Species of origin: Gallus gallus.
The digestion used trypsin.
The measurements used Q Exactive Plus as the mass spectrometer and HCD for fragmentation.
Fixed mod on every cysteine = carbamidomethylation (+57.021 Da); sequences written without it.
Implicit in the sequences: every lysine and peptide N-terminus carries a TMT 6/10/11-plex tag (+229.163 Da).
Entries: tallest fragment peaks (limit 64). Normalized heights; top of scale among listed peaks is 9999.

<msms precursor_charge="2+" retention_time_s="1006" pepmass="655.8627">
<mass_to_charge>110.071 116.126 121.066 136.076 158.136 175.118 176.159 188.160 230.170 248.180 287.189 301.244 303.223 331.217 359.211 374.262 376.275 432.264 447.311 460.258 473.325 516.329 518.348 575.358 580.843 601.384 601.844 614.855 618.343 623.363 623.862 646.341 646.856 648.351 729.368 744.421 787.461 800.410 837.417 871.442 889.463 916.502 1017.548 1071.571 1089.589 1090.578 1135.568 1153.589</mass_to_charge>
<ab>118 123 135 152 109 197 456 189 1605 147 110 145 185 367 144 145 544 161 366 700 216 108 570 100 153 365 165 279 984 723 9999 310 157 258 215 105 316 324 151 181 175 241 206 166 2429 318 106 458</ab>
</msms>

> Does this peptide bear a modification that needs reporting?
Yes (oxidation on M4).

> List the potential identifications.
TEWM(ox)AAK
Assignment confidence: almost certain

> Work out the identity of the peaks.
376.275 is y1 +K | 447.311 is y2 +A | 518.348 is y3 +A | 331.217 is b1 +T | 460.258 is b2 +E | 646.341 is b3 +W | 601.384 is y4-CH4SO | 648.351 is y4-NH3 | 787.461 is y5-CH4SO | 916.502 is y6-CH4SO | 800.410 is b5-CH4SO | 303.223 is a1 | 432.264 is a2 | 618.343 is a3 | 623.862 is precursor-CH4SO++ | 646.856 is precursor-H2O++ | 230.170 is tag ion

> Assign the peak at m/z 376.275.
Ion y1 is the peak at m/z 376.275: the last residue (K), charge 1+.

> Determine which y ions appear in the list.
y1, y2 and y3.